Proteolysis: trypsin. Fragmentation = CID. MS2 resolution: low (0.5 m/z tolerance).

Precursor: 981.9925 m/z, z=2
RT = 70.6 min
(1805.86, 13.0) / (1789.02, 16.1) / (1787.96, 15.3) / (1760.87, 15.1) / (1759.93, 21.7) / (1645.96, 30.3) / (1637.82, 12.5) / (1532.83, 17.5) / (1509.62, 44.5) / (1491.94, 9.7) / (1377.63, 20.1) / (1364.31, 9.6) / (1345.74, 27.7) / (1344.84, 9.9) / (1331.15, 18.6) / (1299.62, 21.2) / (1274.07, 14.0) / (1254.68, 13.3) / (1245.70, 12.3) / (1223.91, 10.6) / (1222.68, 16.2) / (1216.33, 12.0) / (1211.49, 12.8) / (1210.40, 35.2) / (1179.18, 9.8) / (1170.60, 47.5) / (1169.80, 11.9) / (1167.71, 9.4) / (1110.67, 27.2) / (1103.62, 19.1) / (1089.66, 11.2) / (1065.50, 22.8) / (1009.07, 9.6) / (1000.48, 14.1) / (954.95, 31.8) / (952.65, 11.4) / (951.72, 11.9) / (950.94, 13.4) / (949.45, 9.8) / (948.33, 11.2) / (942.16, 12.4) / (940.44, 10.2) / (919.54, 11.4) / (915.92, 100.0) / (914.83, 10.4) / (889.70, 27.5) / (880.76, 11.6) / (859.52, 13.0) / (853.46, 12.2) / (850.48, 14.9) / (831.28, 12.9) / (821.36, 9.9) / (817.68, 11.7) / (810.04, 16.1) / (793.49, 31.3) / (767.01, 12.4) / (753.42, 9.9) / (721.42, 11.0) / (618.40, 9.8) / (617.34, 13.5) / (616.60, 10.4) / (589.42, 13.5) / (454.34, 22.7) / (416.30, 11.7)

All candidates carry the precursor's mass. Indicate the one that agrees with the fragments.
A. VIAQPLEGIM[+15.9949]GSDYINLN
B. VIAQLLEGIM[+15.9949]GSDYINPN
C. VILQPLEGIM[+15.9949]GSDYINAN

(C)
Totals of matched b and y ions: 0 for A, 1 for B and 15 for C.

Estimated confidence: almost certain
Fragment assignments: {"b4": 454.34, "b7": 793.49, "b8": 850.48, "y8": 853.46, "y9": 1000.48, "b10": 1110.67, "b11": 1167.71, "y11": 1170.60, "b12": 1254.68, "y12": 1299.62, "y14": 1509.62, "b14": 1532.83, "y15": 1637.82, "b15": 1645.96, "b16": 1759.93, "b16 isotope": 1760.87}